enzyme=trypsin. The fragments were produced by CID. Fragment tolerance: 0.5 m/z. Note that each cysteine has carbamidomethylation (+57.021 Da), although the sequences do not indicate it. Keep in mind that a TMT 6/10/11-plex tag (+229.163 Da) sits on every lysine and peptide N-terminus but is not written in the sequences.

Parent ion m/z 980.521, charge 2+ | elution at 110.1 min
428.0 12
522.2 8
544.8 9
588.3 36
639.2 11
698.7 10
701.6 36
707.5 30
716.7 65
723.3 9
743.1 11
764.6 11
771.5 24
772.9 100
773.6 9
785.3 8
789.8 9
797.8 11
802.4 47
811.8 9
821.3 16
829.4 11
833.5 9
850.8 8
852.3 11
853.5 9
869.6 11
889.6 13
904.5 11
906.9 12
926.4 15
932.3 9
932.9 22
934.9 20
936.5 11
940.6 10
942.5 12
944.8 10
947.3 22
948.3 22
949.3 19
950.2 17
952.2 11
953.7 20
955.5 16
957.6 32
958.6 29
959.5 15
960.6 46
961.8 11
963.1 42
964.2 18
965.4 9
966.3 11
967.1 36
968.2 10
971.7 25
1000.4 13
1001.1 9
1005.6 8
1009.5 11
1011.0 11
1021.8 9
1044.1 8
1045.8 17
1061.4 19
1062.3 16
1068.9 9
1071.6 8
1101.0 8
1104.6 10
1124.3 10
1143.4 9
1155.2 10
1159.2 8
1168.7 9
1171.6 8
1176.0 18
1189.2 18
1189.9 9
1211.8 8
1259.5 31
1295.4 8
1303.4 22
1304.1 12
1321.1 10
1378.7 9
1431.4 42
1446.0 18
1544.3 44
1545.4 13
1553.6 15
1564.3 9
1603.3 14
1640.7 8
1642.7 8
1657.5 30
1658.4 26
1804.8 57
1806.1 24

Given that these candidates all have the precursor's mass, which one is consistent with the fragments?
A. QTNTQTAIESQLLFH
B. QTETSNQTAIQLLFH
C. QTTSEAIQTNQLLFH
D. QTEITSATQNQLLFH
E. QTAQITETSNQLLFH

D
Compare the matched b and y ions: 7 for A, 9 for B, 11 for C, 17 for D and 12 for E.

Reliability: 99%
Peak annotations: [(588.3, "b3"), (701.6, "b4"), (785.3, "b5-NH3"), (802.4, "b5"), (942.5, "b7-H2O"), (960.6, "b7"), (971.7, "prec-H2O++"), (1000.4, "y8"), (1061.4, "b8"), (1062.3, "b8 isotope"), (1071.6, "y9"), (1171.6, "b9-H2O"), (1259.5, "y11"), (1303.4, "b10"), (1431.4, "b11"), (1804.8, "b14")]